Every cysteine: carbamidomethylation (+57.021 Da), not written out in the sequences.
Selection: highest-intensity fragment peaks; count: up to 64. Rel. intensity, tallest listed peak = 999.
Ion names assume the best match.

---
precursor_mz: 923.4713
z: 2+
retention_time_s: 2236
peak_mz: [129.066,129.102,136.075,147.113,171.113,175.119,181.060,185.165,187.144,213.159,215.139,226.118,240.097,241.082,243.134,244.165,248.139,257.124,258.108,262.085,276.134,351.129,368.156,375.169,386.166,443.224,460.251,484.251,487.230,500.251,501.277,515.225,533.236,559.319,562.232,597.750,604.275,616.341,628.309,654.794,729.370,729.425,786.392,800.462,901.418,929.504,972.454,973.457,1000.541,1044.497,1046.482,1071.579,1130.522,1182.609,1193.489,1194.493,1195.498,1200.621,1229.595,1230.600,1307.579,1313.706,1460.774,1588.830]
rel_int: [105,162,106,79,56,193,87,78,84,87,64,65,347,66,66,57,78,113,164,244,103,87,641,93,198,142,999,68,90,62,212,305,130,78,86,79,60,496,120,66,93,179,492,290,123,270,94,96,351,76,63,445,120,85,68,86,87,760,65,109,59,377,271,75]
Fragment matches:
mz,ion
171.113,internal IG
175.119,y1+
215.139,internal IE-CO
240.097,b2-H2O+
241.082,b2-NH3+
243.134,internal IE
248.139,internal QF-CO
257.124,internal QQ
258.108,b2+
276.134,internal QF
368.156,b3-H2O+
386.166,b3+
443.224,y4-NH3+
460.251,y4+
515.225,b4-H2O+
533.236,b4+
559.319,y5+
616.341,y6+
628.309,b5-H2O+
729.425,y7+
800.462,y8+
929.504,y9+
1000.541,y10+
1046.482,b9+
1071.579,y11+
1182.609,y12-H2O+
1200.621,y12+
1230.600,b11+
1313.706,y13+
1460.774,y14+
1588.830,y15+
Candidate: EQQFIEAAQ[+0.9840]AIGVPTSR - 0.99
Mods: deamidation on Q9
Calculated monoisotopic mass: 1844.9268 Da
Precursor error: +0.7 ppm
Matched intensity: 68%
Protein match: Dipeptide transport system permease protein DppC (COPRO5265_0638, B5Y896)
Residues: 311-327
Precursor neutral mass: 1844.928 Da

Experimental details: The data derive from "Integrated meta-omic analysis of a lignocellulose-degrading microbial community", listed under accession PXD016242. Conditions of this sample: organism: SEM1b microbial consortium (Ruminiclostridium thermocellum, Coprothermobacter proteolyticus, Methanothermobacter thermautotrophicus and others); material: cells from culture; medium: spruce cellulose medium; time: 13 h. Protein cleavage by trypsin. Data were collected with HCD fragmentation on Q Exactive.